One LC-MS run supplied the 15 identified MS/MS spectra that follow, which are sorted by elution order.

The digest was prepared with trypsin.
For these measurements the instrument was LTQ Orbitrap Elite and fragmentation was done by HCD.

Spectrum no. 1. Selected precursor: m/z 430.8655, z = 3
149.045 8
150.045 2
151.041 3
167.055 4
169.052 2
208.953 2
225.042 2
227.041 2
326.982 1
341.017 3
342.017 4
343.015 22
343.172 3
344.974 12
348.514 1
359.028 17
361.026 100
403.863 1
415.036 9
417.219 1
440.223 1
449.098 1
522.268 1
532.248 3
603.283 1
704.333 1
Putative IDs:
* RGEPM[Oxidation]TADNQR, probability 0.90
Elemental formula: C49H83N19O20S
Error: -2.8 ppm
Residues the ladder does not order: R1-E3, N9-R11
Peak annotations: b3+ 343.172, y4+ 532.248, y6+ 704.333, y3+ 417.219, y5+ 603.283, b4+ 440.223

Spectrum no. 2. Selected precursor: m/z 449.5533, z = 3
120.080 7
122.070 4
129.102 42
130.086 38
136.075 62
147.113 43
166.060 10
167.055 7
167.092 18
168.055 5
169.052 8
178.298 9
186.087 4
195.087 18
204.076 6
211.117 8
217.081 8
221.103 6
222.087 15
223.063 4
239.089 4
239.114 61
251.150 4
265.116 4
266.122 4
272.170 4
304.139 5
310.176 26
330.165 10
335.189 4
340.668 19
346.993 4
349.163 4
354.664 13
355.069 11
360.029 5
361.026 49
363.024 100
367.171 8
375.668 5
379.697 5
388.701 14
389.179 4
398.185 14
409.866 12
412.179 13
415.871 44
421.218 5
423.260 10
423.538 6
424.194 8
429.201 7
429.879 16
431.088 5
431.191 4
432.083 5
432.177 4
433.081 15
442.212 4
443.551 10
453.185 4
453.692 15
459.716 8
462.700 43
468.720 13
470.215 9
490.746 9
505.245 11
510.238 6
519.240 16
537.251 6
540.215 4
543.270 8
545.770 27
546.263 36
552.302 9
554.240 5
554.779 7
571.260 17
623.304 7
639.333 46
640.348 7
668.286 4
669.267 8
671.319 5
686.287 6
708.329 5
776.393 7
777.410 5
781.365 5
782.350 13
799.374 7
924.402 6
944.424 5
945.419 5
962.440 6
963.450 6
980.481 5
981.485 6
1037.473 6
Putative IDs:
* THQGFHSELYK, probability 0.99
Elemental formula: C61H87N17O18
Error: -2.5 ppm
Residues the ladder does not order: none
Peak annotations: imm. Y 136.075, b2+ 239.114, y5+ 639.333, y10+++ 415.871, b8++ 462.700, y1+ 147.113, y1-H2O+ 129.102, y1-NH3+ 130.086, y9-NH3++ 546.263, y9-H2O++ 545.770, y2+ 310.176, b5+ 571.260, b9++ 519.240, b8-H2O++ 453.692, b7++ 398.185, y6++ 388.701, b6++ 354.664, prec-H2O+++ 443.551, SEL internal 330.165, y3+ 423.260, y8++ 490.746, y4+ 552.302, HQGF internal 470.215, a2+ 211.117, SE internal 217.081, b3+ 367.171, b4+ 424.194, a5+ 543.270, y6+ 776.393, y10++ 623.304, imm. F 120.080, y9++ 554.779, b9-H2O++ 510.238, b9+ 1037.473, b8+ 924.402, b2-H2O+ 221.103, y8-NH3+ 963.450, y8+ iso1 981.485, y8+ 980.481, y6-H2O++ 379.697, b6+ 708.329, b5-NH3+ 554.240, b3-H2O+ 349.163, b7-H2O++ 389.179, QG internal 186.087

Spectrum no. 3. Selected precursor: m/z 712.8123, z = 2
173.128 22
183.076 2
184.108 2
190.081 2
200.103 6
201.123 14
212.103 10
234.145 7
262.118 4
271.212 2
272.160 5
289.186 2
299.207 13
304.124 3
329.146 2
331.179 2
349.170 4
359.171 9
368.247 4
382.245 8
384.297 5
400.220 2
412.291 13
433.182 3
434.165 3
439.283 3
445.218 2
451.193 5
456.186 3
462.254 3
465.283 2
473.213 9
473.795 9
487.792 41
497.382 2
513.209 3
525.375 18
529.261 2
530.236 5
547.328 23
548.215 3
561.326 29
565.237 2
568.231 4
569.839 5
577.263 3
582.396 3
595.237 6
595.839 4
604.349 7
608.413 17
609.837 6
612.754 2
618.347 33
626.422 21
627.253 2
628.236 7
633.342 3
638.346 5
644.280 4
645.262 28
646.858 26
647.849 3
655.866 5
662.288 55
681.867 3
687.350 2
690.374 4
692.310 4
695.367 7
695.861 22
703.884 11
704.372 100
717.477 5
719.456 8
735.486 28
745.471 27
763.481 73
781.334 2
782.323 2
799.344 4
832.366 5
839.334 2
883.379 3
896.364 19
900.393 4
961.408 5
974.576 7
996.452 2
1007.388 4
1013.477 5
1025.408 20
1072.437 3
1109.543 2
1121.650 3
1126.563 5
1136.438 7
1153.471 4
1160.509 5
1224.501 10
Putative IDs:
* SLAQEGM[Oxidation]DDLDSK, probability 0.90
Elemental formula: C56H93N15O26S
Error: -2.6 ppm
Residues the ladder does not order: S1-L2, S12-K13
Peak annotations: a2+ 173.128, y9+ 1025.408, y8+ 896.364, b2+ 201.123, y11+ 1224.501, y2+ 234.145, y10-NH3+ 1136.438, y9-CH4SO+ 961.408, y8-CH4SO+ 832.366, b3+ 272.160, y11-CH4SO+ 1160.509, y6+ 692.310, y10+ 1153.471, y3+ 349.170, y9-H2O+ 1007.388, y10-H2O++ 568.231, y9++ 513.209, y4+ 462.254, y7+ 839.334, y11++ 612.754, b5+ 529.261, b4+ 400.220

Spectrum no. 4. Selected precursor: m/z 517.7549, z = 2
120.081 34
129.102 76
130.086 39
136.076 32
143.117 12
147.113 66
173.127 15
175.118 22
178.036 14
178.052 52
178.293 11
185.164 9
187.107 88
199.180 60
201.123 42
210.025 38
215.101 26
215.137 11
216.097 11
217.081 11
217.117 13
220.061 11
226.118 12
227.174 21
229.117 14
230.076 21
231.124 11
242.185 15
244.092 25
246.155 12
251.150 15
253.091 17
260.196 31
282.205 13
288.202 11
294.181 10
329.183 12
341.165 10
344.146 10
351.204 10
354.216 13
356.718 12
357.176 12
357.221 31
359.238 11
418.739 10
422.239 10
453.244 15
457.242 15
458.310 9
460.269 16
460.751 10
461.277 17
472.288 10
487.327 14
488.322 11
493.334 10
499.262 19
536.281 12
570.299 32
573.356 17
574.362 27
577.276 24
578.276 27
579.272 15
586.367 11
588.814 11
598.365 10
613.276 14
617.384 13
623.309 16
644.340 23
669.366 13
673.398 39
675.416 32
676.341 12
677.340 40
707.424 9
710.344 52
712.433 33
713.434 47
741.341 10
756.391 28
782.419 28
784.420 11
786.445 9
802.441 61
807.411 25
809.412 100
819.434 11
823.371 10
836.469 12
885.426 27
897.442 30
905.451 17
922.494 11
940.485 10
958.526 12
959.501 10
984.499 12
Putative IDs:
* HDFNVAGFK, probability 0.90
Elemental formula: C48H67N13O13
Error: -2.8 ppm
Residues the ladder does not order: F3-V5
Peak annotations: y1-H2O+ 129.102, y1+ 147.113, y1-NH3+ 130.086, imm. F 120.081, y8+ 897.442, y7+ 782.419, b2+ 253.091, b5+ 613.276, y3+ 351.204, y2+ 294.181, y4+ 422.239, b7+ 741.341

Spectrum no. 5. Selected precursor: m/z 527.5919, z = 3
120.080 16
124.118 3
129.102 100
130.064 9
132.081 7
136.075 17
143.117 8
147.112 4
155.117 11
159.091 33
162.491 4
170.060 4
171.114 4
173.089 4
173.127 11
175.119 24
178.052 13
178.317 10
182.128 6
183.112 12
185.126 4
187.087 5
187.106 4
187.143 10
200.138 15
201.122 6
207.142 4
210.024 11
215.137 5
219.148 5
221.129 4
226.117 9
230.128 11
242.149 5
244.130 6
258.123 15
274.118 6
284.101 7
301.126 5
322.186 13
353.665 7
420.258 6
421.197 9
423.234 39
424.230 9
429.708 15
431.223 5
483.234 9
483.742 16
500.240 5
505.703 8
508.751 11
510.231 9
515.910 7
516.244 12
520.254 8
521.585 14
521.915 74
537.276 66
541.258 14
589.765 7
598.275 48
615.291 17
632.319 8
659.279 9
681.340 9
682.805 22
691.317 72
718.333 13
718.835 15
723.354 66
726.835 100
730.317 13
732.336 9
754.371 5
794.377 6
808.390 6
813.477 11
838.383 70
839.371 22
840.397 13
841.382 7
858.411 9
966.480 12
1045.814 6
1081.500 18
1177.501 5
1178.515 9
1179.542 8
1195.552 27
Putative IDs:
* KAWNDKDWNTFR, probability 0.99
Elemental formula: C72H101N21O20
Error: +0.4 ppm
Residues the ladder does not order: none
Peak annotations: y11++ 726.835, prec-NH3+++ 521.915, y10++ 691.317, y6+ 838.383, y4+ 537.276, y5+ 723.354, y9++ 598.275, y3+ 423.234, imm. W 159.091, y9+ 1195.552, y1+ 175.119, y10-NH3++ 682.805, y8+ 1081.500, b5+ 615.291, y7++ 483.742, imm. F 120.080, y11-NH3++ iso1 718.835, b2+ 200.138, b7++ 429.708, AW internal 258.123, prec-H2O+++ 521.585, y8++ 541.258, b7-H2O+ 840.397, y2+ 322.186, y11-NH3++ 718.333, y7+ 966.480, b2-NH3+ 183.112, AW-CO internal 230.128, y9-NH3+ 1178.515, b4-NH3+ 483.234, b7+ 858.411, b7-NH3++ 421.197, y4-NH3+ 520.254, y5-NH3++ 353.665, b7-NH3+ 841.382, y9-NH3++ 589.765, DK internal 244.130, b2-H2O+ 182.128

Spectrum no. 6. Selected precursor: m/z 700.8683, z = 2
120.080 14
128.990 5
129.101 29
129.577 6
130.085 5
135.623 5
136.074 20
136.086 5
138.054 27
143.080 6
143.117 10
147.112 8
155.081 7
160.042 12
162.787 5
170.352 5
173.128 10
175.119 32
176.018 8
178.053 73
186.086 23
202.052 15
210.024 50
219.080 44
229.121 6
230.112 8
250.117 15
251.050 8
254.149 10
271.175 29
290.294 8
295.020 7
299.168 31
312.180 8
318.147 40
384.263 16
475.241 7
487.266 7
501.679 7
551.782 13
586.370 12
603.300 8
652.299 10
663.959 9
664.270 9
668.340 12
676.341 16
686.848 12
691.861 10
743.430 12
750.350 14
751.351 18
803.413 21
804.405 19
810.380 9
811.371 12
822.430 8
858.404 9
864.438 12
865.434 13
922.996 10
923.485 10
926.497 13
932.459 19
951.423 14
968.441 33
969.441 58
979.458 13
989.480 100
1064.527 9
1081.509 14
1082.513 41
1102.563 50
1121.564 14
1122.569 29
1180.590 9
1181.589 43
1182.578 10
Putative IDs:
* GAGLLGETVQYHR, probability 0.99
Elemental formula: C61H97N19O19
Error: +0.9 ppm
Residues the ladder does not order: G1-G3, T8-V9
Peak annotations: y8+ 989.480, y9+ 1102.563, y1+ 175.119, b4+ 299.168, a4+ 271.175, b3+ 186.086, y6+ 803.413, imm. Y 136.074, y7+ 932.459, y9++ 551.782, b10+ 926.497, prec-H2O++ 691.861, y2+ 312.180, y4+ 603.300, y3+ 475.241

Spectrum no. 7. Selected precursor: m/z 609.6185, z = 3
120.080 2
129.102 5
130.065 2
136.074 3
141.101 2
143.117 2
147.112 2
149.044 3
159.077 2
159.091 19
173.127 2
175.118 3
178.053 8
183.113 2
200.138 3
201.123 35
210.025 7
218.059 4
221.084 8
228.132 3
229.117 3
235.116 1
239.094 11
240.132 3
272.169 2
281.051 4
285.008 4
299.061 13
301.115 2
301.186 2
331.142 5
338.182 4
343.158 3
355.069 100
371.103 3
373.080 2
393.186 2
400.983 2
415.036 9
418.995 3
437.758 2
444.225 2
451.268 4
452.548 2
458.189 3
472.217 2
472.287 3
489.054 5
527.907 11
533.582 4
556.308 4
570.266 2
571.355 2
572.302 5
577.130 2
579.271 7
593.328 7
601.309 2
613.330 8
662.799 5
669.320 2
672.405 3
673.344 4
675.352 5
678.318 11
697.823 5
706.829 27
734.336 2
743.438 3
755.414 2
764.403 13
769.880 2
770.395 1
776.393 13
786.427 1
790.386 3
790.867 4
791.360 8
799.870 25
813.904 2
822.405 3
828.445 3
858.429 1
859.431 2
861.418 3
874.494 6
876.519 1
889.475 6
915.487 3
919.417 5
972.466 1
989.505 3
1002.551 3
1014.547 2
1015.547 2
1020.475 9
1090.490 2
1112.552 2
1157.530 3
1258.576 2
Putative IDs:
* DIWGPTHTEDSHYLR, probability 0.99
Elemental formula: C81H115N23O26
Error: -2.6 ppm
Residues the ladder does not order: D1-I2, S11-H12, Y13-L14
Peak annotations: a2+ 201.123, y12++ 706.829, y13++ 799.870, imm. W 159.091, y11++ 678.318, y8+ 1020.475, y13-NH3++ 791.360, y9++ 579.271, y5+ 675.352, y12-H2O++ 697.823, y7+ 919.417, y13+++ 533.582, y13-H2O++ 790.867, y3+ 451.268, y5++ 338.182, b2+ 229.117, y6+ 790.386, y9+ 1157.530, imm. Y 136.074, y1+ 175.118, y9-H2O++ 570.266, y11-H2O++ 669.320, b4+ 472.217, y10+ 1258.576, GPTH internal 393.186
Likely interfering peptide: GC[Carbamidomethyl]LLYGPPGTGK [z=2] - y1+ 147.112, b2+ 218.059, b3+ 331.142, b4+ 444.225, y6+ 556.308, y7+ 613.330, y8+ 776.393, y9+ 889.475

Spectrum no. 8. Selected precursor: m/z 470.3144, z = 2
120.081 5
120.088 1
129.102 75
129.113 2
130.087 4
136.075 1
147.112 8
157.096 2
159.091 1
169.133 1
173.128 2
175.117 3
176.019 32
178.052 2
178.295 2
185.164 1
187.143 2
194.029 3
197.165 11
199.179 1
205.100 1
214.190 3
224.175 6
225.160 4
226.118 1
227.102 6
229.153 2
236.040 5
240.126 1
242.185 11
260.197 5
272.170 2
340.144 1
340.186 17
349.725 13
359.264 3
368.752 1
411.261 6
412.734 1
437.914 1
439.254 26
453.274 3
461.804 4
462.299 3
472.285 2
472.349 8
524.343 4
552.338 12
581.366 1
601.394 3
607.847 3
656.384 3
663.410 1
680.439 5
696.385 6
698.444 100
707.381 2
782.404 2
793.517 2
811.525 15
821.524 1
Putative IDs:
* KLPELVIK, probability 0.99
Elemental formula: C45H82N10O11
Error: -2.3 ppm
Residues the ladder does not order: none
Peak annotations: y6+ 698.444, y1-H2O+ 129.102, PELV internal 439.254, LPE internal 340.186, y7+ 811.525, y6++ 349.725, PELVI internal 552.338, b2+ 242.185, y1+ 147.112, y4+ 472.349, PE internal 227.102, b2-H2O+ 224.175, b6+ 680.439, y2+ 260.197, y1-NH3+ 130.087, b2-NH3+ 225.160, prec-NH3++ 461.804, y3+ 359.264, LPEL internal 453.274, y5+ 601.394, a2+ 214.190, b7+ 793.517, b6-NH3+ 663.410, b5+ 581.366

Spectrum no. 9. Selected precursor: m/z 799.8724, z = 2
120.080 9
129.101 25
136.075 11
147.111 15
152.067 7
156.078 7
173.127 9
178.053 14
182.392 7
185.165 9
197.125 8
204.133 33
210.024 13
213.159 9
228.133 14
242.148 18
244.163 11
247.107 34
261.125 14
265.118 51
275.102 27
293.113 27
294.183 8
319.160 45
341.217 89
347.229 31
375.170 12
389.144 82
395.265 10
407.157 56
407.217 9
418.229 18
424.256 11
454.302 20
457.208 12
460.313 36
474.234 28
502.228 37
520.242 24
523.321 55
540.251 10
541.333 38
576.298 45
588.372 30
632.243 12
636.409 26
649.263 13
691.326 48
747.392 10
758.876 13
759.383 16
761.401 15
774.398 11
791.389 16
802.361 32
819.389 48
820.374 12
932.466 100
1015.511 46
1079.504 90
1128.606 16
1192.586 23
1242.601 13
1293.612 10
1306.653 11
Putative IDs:
* EYNIM[Oxidation]LQDGTVDGK, probability 0.99
Elemental formula: C67H107N17O26S
Error: +0.5 ppm
Residues the ladder does not order: E1-Y2, G9-T10
Peak annotations: y9+ 932.466, y10+ 1079.504, b3-H2O+ 389.144, b3+ 407.157, a2+ 265.118, y8+ 819.389, y7+ 691.326, y10-CH4SO+ 1015.511, y3+ 319.160, y6+ 576.298, b4-H2O+ 502.228, y2+ 204.133, y8-NH3+ 802.361, b2+ 293.113, b2-H2O+ 275.102, y1-H2O+ 129.101, b4+ 520.242, y11+ 1192.586, y4+ 418.229, LQ internal 242.148, y1+ 147.111, NI internal 228.133, IM[Oxidation] internal 261.125, b5-H2O+ 649.263, NIM[Oxidation] internal 375.170, imm. Y 136.075, y10++ 540.251

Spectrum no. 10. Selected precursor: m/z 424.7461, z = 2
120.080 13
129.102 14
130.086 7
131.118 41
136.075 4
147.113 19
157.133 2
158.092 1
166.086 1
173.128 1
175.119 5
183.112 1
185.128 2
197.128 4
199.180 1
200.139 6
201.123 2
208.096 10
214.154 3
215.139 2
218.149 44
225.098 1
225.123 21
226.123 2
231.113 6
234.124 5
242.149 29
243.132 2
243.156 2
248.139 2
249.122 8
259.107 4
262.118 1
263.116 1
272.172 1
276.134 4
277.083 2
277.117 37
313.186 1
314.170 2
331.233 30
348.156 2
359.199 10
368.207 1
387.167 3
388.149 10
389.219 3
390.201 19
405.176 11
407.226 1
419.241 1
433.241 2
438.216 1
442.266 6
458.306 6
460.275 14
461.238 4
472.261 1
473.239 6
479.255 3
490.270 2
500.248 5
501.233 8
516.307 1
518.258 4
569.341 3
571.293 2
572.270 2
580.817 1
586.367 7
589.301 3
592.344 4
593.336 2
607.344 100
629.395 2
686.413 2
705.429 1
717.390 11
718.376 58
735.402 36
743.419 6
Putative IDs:
* LQFEIAK, probability 0.99
Elemental formula: C40H65N9O11
Error: -3.2 ppm
Residues the ladder does not order: none
Peak annotations: y5+ 607.344, y6-NH3+ 718.376, y2+ 218.149, FE internal 277.117, y6+ 735.402, y3+ 331.233, b2+ 242.149, b2-NH3+ 225.123, y1+ 147.113, FEI internal 390.201, y4+ 460.275, y1-H2O+ 129.102, imm. F 120.080, y6-H2O+ 717.390, QFE internal 405.176, y6-H2O++ 359.199, b4-NH3+ 501.233, FE-CO internal 249.122, y1-NH3+ 130.086, y2-H2O+ 200.139, y4-H2O+ 442.266, b4-H2O+ 500.248, b4+ 518.258, QF internal 276.134, FE-H2O internal 259.107, FEIA internal 461.238, b3+ 389.219, QFE-H2O internal 387.167, a2+ 214.154, y2-NH3+ 201.123, EIA internal 314.170, IA-CO internal 157.133, QF-CO internal 248.139, EI-CO internal 215.139, EI internal 243.132, IA internal 185.128, y6++ 368.207

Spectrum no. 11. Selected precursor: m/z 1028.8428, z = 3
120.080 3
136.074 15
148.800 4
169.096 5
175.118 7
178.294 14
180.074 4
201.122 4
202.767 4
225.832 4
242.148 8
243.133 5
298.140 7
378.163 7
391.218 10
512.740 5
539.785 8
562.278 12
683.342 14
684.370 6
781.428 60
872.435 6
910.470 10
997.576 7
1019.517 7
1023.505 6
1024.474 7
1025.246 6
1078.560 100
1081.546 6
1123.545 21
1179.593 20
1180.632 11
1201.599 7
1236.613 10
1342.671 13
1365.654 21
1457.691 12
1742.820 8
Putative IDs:
* IQFSAHGGPEVLEYVDYTPAEPGPQQVR, probability 0.90
Elemental formula: C139H206N36O44
Error: +2.5 ppm
Residues the ladder does not order: I1-Q2, F3-E10, Y14-V15, P19-A20, G23-V27
Peak annotations: y10+ 1078.560, y7+ 781.428, b13+ 1365.654, b11+ 1123.545, y11+ 1179.593, imm. Y 136.074, b13++ 683.342, y12+ 1342.671, y13+ 1457.691, b11++ 562.278, b12+ 1236.613, y8+ 910.470, y7++ 391.218, b2+ 242.148, y10++ 539.785, b16+ 1742.820, PAE internal 298.140, b10+ 1024.474, YVD internal 378.163, y1+ 175.118, y6+ 684.370, b10++ 512.740, LE internal 243.133, PA internal 169.096, imm. F 120.080

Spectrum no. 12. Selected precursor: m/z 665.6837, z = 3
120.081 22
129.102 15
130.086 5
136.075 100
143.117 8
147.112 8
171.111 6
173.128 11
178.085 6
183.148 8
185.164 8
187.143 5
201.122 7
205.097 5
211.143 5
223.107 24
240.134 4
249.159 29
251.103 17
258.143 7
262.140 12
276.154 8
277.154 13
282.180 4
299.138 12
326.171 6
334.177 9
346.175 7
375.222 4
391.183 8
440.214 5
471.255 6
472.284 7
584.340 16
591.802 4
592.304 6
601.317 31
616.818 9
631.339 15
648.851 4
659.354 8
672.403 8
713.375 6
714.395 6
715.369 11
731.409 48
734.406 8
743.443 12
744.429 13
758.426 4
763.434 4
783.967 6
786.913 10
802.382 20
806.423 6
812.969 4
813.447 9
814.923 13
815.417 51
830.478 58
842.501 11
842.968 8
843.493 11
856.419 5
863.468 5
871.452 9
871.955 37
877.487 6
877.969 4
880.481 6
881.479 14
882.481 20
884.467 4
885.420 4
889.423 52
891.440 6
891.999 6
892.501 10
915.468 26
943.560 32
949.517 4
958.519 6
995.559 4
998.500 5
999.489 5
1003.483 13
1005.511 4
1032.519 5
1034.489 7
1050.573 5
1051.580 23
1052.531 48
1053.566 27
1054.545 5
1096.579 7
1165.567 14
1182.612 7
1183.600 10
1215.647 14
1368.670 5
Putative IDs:
* KNEVLFVLYSSNPIDEK, probability 0.99
Elemental formula: C91H143N21O29
Error: -3.4 ppm
Residues the ladder does not order: K1-V4, P13-I14
Peak annotations: imm. Y 136.075, b7+ 830.478, y8+ 889.423, b6+ 731.409, b8+ 943.560, y5+ 601.317, imm. F 120.081, y7+ 802.382, b5+ 584.340, y1-H2O+ 129.102, y10+ 1165.567, y6+ 715.369, b7-NH3+ 813.447, y3+ 391.183, y1+ 147.112, y2+ 276.154, b8++ 472.284, y2-H2O+ 258.143, y9-H2O+ 1034.489, PID internal 326.171, b4+ 471.255, b3-NH3++ 178.085, y1-NH3+ 130.086, NPID internal 440.214

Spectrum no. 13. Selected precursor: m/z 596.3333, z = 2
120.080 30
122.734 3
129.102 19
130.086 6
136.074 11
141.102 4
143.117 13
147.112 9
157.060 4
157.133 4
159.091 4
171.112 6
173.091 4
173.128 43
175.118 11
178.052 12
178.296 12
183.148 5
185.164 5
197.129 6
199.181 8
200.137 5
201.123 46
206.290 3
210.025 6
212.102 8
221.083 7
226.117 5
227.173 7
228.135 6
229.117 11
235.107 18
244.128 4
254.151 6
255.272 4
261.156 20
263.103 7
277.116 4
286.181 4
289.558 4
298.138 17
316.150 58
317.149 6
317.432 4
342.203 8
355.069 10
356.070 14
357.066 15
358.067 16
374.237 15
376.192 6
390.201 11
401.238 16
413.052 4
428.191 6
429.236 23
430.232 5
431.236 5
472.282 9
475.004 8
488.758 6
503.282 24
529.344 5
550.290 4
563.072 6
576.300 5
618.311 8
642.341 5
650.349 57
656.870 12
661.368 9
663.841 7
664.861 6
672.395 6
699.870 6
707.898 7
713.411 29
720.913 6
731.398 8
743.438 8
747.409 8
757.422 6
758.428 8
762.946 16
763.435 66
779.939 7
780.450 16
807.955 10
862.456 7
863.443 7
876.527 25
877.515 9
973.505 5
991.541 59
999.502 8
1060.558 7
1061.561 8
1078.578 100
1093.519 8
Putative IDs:
* ISDLLFELNK, probability 0.99
Elemental formula: C55H90N12O17
Error: -2.2 ppm
Residues the ladder does not order: none
Peak annotations: y9+ 1078.578, y6+ 763.435, y8+ 991.541, b3+ 316.150, y5+ 650.349, b2+ 201.123, a2+ 173.128, imm. F 120.080, y7+ 876.527, y4+ 503.282, b4+ 429.236, y2+ 261.156, y1-H2O+ 129.102, b3-H2O+ 298.138, a4+ 401.238, y3+ 374.237, DL internal 229.117, LFE internal 390.201, y1+ 147.112, DLL internal 342.203, y9-NH3+ 1061.561, LL-CO internal 199.181, y9-H2O+ 1060.558, LL internal 227.173, y1-NH3+ 130.086, LN internal 228.135, FE internal 277.116, y2-NH3+ 244.128

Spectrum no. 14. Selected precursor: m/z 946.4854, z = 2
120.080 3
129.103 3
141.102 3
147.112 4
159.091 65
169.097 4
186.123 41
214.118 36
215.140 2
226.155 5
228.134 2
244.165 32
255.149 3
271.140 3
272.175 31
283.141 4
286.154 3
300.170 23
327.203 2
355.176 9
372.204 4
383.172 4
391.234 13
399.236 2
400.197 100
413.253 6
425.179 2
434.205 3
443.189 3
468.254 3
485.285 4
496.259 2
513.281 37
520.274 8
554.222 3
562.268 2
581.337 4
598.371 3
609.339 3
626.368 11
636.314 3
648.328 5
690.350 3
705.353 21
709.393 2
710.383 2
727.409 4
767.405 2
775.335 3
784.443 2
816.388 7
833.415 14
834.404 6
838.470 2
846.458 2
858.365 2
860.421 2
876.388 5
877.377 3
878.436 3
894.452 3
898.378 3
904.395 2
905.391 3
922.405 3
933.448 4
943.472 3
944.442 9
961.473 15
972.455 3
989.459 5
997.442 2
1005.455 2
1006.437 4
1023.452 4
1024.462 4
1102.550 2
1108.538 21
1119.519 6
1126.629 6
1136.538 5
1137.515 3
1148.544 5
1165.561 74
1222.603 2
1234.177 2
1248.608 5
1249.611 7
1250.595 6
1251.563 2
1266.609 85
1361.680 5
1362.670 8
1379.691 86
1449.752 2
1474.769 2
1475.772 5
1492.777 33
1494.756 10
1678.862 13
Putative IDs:
* NVWILTGFQQGQEFPK, probability 0.99
Elemental formula: C89H130N22O24
Error: -3.5 ppm
Residues the ladder does not order: N1-V2
Peak annotations: b3+ 400.197, y12+ 1379.691, y11+ 1266.609, y10+ 1165.561, imm. W 159.091, a2+ 186.123, b4+ 513.281, b2+ 214.118, y13+ 1492.777, y2+ 244.165, WI-CO internal 272.175, WI internal 300.170, y6+ 705.353, y9+ 1108.538, y8+ 961.473, y7+ 833.415, y3+ 391.234, y14+ 1678.862, b5+ 626.368, y8-NH3+ 944.442, y4+ 520.274, y12-NH3+ 1362.670, y7-NH3+ 816.388, y11-H2O+ iso1 1249.611, WIL internal 413.253, y11-H2O+ 1248.608, y12-H2O+ 1361.680, y5+ 648.328, y2-H2O+ 226.155, y10-NH3+ 1148.544, b6+ 727.409, y1+ 147.112, a4+ 485.285, a3+ 372.204, b3-NH3+ 383.172, VW internal 286.154, imm. F 120.080, b5-NH3+ 609.339, a5+ 598.371, y12++ 690.350, TGFQ internal 434.205, y1-H2O+ 129.103, QGQE internal 443.189, b6-NH3+ 710.383, VWI internal 399.236, y13-H2O+ 1474.769, b4-NH3+ 496.259, LT internal 215.140, b7-NH3+ 767.405

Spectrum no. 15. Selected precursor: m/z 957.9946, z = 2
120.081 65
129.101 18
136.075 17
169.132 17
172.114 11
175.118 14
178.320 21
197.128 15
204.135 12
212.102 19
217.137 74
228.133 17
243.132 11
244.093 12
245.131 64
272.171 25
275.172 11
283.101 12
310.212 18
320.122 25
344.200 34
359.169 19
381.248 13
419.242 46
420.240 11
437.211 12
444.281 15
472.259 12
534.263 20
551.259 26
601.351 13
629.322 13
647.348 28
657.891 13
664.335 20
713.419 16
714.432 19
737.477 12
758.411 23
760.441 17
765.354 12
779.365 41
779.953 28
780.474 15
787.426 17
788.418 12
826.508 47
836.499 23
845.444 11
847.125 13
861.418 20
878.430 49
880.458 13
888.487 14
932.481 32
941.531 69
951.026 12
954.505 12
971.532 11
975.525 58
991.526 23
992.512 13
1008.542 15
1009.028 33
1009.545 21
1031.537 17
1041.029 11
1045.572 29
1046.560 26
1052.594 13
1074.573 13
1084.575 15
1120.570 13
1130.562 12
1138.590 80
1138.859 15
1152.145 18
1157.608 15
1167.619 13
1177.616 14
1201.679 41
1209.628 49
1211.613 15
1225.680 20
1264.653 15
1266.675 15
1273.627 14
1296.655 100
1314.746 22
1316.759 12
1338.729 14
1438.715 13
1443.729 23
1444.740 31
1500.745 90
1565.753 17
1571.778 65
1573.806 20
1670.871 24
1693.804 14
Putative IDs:
* MIVAGFSAYSQILDFPR, probability 0.99
Elemental formula: C89H135N21O24S
Error: +1.9 ppm
Residues the ladder does not order: M1-I2
Peak annotations: y11+ 1296.655, y13+ 1500.745, y9+ 1138.590, a2+ 217.137, imm. F 120.081, y14+ 1571.778, b2+ 245.131, y8+ 975.525, y10+ 1209.628, y3+ 419.242, b3+ 344.200, y12+ iso1 1444.740, y5+ 647.348, y2+ 272.171, y15+ 1670.871, y12+ 1443.729, y4+ 534.263, y6+ 760.441, VAG internal 228.133, imm. Y 136.075, y7+ 888.487, y1+ 175.118, y9-H2O+ 1120.570, b5+ 472.259